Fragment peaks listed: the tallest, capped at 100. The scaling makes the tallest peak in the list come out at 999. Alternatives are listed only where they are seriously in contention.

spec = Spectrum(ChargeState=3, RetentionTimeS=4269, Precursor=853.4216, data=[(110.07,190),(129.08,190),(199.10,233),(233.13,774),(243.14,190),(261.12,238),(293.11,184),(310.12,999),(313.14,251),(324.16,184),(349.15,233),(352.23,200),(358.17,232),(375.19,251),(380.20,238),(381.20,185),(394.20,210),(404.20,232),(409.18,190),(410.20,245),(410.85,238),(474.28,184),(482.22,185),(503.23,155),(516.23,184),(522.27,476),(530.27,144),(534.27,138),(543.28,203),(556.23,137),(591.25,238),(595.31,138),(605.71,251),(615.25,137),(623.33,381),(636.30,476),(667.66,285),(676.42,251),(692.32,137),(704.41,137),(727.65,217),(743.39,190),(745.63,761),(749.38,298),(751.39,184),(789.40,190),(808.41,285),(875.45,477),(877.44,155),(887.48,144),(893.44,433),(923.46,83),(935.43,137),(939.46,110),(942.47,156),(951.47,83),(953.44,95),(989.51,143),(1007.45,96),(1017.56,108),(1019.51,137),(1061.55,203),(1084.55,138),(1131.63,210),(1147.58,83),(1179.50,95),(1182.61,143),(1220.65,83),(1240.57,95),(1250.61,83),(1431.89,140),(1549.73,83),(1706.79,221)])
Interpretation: DGHVINIGSIAGENPYIGGAGYNAAK
Estimated probability: 90%
Alternative assignments: -
Bond coverage: 9 of 25; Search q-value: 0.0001; Species: Corynebacterium glutamicum
Labelled peaks:
110.07  imm. H
310.12  b3
409.18  b4
522.27  b5
530.27  b11-H2O^2
623.33  y6
636.30  b6
749.38  b7
789.40  b8-NH3
808.41  y9
875.45  b9-H2O
893.44  b9
989.51  b10-NH3
1084.55  y11

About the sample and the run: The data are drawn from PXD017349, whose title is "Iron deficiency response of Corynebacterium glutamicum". Taxon: Corynebacterium glutamicum ATCC 13032. Cells disrupted by bead beating; soluble proteins digested in solution with trypsin; ultrafiltered through a 10 kDa filter; nanoLC-MS/MS shotgun (DDA) and SWATH-MS on a TripleTOF 6600. Sample conditions: strain: ATCC 13032; genotype: wild type; material: cells; medium: glucose minimal medium; time: late exponential phase; treatment: regular iron; dose: 36 µM iron. Protease used: trypsin. MS used: TripleTOF 6600.